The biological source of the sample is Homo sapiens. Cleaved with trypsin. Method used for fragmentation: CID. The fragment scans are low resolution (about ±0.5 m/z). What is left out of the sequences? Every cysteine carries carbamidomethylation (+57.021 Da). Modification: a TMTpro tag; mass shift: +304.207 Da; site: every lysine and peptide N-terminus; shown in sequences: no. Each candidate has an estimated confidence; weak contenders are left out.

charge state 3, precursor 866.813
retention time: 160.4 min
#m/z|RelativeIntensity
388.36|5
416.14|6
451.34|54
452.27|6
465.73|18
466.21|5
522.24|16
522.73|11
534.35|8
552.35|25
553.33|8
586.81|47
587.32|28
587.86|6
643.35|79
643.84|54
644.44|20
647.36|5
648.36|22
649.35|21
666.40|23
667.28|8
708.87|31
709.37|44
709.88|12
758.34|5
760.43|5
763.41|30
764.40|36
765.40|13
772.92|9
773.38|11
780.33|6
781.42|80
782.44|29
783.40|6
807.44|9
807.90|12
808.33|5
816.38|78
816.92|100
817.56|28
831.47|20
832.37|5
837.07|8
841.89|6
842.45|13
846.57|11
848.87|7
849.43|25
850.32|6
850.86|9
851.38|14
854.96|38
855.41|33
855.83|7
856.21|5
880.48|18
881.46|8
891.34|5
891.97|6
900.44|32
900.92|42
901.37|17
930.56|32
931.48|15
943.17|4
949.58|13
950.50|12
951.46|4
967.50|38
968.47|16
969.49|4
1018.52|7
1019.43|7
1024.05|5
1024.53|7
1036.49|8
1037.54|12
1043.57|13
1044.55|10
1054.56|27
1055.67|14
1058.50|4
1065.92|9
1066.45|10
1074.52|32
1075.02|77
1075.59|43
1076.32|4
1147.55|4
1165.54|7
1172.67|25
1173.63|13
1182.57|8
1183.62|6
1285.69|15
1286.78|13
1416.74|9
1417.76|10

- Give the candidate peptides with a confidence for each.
  NLDLAVLELMQSSVDNTK, 0.99

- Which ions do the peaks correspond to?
  y1: 451.34
y1 isotope: 452.27
y2-H2O: 534.35
y2: 552.35
y2 isotope: 553.33
b9++: 643.35
b3: 647.36
y3-H2O or y9-H2O++: 648.36
y3: 666.40
y3 isotope: 667.28
b10++: 709.37
b4: 760.43
y4-H2O: 763.41
y4-NH3 or b11-H2O++: 764.40
b11++: 772.92
y4: 781.42
y4 isotope: 782.44
b12-H2O++: 807.44
b12++: 816.92
b5: 831.47
b5 isotope: 832.37
y5: 880.48
y5 isotope: 881.46
b14-H2O++: 900.44
b6: 930.56
b6 isotope: 931.48
y6: 967.50
y6 isotope: 968.47
b16++: 1024.05
y7-H2O: 1036.49
y7-NH3: 1037.54
b7: 1043.57
b7 isotope: 1044.55
y7: 1054.56
y7 isotope: 1055.67
b17++: 1075.02
b8: 1172.67
b8 isotope: 1173.63
y8: 1182.57
y8 isotope: 1183.62
b9: 1285.69
b9 isotope: 1286.78
b10: 1416.74
b10 isotope: 1417.76

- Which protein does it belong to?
  DNA-dependent protein kinase catalytic subunit (PRKDC, P78527), residues 1574 to 1591.

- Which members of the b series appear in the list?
  b3, b4, b5, b6, b7, b8, b9, b10, b11, b12, b16 and b17.